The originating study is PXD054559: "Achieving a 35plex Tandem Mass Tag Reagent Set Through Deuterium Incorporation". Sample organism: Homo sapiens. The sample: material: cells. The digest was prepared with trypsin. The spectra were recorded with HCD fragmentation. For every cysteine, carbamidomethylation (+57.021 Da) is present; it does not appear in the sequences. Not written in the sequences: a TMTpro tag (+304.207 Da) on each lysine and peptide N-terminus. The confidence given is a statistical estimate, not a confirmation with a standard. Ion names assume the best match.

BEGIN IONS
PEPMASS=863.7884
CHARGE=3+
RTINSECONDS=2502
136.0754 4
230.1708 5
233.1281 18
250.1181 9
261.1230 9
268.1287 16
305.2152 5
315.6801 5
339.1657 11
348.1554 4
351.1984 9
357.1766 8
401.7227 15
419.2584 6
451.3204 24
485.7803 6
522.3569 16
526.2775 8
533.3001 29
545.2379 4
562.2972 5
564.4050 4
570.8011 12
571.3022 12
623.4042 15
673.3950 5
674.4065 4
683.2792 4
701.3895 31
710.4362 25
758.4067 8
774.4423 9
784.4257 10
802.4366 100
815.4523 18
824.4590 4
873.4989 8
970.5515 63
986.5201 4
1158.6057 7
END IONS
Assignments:
451.3204 y1
522.3569 y2
623.4042 y3
710.4362 y4
873.4989 y5
970.5515 y6
485.7803 y6++
419.2584 b1
533.3001 b2
701.3895 b4
802.4366 b5
986.5201 b7
1158.6057 b9
784.4257 b5-H2O
673.3950 a4
774.4423 a5
233.1281 int(PY-CO)
261.1230 int(PY)
348.1554 int(PYS)
357.1766 int(ATPS)
545.2379 int(PSTAMG)
136.0754 imm. Y
305.2152 whole tag
Likeliest peptide: NNPATPSTAMGSSVPYSTAK
ID confidence: high
Other candidates: none
Mods: only the fixed ones
Monoisotopic mass: 2588.3401 Da
Precursor error: +1.2 ppm
Explained intensity: 73%
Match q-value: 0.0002
Protein's organism: Homo sapiens